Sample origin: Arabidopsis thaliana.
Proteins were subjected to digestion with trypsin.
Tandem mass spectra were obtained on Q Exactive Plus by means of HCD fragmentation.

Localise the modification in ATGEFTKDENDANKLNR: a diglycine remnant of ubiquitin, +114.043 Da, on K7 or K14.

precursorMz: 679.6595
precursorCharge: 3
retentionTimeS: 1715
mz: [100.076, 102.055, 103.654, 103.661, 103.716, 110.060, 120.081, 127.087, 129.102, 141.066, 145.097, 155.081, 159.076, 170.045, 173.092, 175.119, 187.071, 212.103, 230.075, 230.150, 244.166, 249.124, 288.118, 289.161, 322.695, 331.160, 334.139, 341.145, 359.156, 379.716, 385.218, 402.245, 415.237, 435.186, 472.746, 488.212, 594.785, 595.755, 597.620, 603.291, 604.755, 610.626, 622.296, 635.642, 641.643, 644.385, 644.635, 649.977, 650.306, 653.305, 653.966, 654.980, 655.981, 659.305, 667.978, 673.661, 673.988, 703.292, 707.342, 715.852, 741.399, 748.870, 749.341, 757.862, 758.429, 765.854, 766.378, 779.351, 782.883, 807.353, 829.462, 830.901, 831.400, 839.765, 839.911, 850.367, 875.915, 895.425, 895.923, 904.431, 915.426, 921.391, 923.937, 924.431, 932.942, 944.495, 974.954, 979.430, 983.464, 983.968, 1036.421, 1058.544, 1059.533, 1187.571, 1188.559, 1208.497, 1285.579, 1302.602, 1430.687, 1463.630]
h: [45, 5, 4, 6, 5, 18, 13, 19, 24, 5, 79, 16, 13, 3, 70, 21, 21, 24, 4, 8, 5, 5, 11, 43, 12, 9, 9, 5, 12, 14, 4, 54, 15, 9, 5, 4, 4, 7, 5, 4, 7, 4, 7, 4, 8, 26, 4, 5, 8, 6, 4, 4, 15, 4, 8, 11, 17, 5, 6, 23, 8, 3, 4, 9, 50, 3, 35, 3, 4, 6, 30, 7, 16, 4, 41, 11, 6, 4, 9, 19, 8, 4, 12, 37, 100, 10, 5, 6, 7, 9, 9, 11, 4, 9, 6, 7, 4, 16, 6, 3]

The ion evidence from y5 at 758.429, y6 at 829.462 and y10 at 1302.602 matches a modified K14 and not a modification on K7. The site is K14, and the peptide is written ATGEFTKDENDANK(+114.04)LNR.

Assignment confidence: firm
Interpreted peaks: 102.06 is E immonium; 120.08 is F immonium; 141.07 is int(TG-18); 145.10 is a2; 155.08 is b2-18; 159.08 is int(TG); 173.09 is b2; 175.12 is y1; 187.07 is int(GE); 212.10 is b3-18; 230.08 is int(ND); 230.15 is int(TK); 249.12 is int(FT); 288.12 is int(TGE); 289.16 is y2; 322.70 is y4^2; 331.16 is a4; 334.14 is int(GEF); 341.15 is b4-18; 359.16 is b4; 379.72 is y5^2; 385.22 is y3-17; 402.25 is y3; 415.24 is y6^2; 435.19 is int(TGEF); 472.75 is y7^2; 488.21 is b5-18; 595.76 is b11-18^2; 603.29 is y14^3; 604.76 is b11^2; 622.30 is y15^3; 644.39 is y4; 655.98 is y16^3; 673.66 is p-18^3; 673.99 is p-17^3; 707.34 is y11-17^2; 715.85 is y11^2; 741.40 is y5-17; 757.86 is y12-17^2; 758.43 is y5; 766.38 is y12^2; 829.46 is y6; 830.90 is y13-18^2; 831.40 is y13-17^2; 839.91 is y13^2; 895.43 is y14-18^2; 895.92 is y14-17^2; 904.43 is y14^2; 923.94 is y15-18^2; 924.43 is y15-17^2; 932.94 is y15^2; 944.50 is y7; 974.95 is y16-17^2; 979.43 is b9; 983.46 is y16^2; 983.97 is y16^2 M+1; 1187.57 is y9; 1208.50 is b11; 1285.58 is y10-17; 1302.60 is y10; 1430.69 is y11